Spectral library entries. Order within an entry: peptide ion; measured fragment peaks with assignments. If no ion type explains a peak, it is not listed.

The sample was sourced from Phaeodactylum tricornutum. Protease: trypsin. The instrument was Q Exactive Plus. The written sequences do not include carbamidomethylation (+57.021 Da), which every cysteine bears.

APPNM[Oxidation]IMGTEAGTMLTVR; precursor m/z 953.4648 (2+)
141.101 <1.000> = a(2) / 169.096 <0.601> = b(2) / 175.118 <0.569> = y(1)
201.122 <0.194> = int. TV / 212.102 <0.250> = int. PN / 309.154 <0.163> = int. PPN
359.135 <0.137> = int. PNM[Oxidation] / 612.312 <0.091> = a(6) / 640.313 <0.157> = b(6)
777.422 <0.191> = y(7) / 848.463 <0.356> = y(8) / 869.423 <0.144> = y(16)(2+)
885.944 <0.817> = y(17)-CH4SO(2+) / 917.944 <0.882> = y(17)(2+) / 977.505 <0.215> = y(9)
1078.550 <0.214> = y(10) / 1135.575 <0.813> = y(11) / 1266.612 <0.781> = y(12)
1379.709 <0.309> = y(13) / 1462.734 <0.160> = y(14)-CH4SO / 1576.773 <0.148> = y(15)-CH4SO
1673.828 <0.858> = y(16)-CH4SO / 1737.828 <0.379> = y(16)
Estimated confidence: almost certain, 99%